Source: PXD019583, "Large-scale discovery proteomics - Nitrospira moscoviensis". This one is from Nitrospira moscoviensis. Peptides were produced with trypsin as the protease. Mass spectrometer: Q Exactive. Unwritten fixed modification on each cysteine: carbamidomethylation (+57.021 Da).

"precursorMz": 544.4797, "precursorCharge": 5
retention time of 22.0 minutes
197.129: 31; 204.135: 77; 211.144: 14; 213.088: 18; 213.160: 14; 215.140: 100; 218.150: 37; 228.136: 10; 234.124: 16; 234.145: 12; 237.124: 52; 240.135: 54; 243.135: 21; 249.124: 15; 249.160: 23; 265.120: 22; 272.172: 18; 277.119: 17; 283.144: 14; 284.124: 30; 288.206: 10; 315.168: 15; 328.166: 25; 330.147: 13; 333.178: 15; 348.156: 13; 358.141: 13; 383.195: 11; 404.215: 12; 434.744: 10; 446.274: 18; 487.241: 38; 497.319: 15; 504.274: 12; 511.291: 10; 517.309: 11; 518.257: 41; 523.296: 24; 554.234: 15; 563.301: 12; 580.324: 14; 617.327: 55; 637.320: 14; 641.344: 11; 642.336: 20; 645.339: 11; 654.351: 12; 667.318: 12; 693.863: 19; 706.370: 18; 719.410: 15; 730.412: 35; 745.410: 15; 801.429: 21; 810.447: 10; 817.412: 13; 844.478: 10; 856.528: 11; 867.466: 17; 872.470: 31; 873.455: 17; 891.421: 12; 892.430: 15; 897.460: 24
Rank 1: [Acetyl]-M[Oxidation]TTYLEKPADVKETWHLVNAEGK
Estimated probability: 0.70
Competing matches: M[Oxidation]TTYLEK[Acetyl]PADVKETWHLVNAEGK [0.15]
Protein match: Large ribosomal subunit protein uL13 (rplM, A0A0K2GC42)
Position in protein: 1-23
Neutral mass: 2717.362 Da
Matched peaks (top candidate): {"204.135": "y(2)", "284.124": "int(PAD)", "315.168": "y(3)-H2O", "333.178": "y(3)", "383.195": "int(PADV)", "404.215": "y(4)", "504.274": "y(13)³⁺", "511.291": "int(PADVK)", "518.257": "y(5)", "554.234": "int(ETWH)", "617.327": "y(6)", "641.344": "y(17)³⁺", "706.370": "y(12)²⁺", "730.412": "y(7)", "867.466": "y(8)", "897.460": "y(16)²⁺"}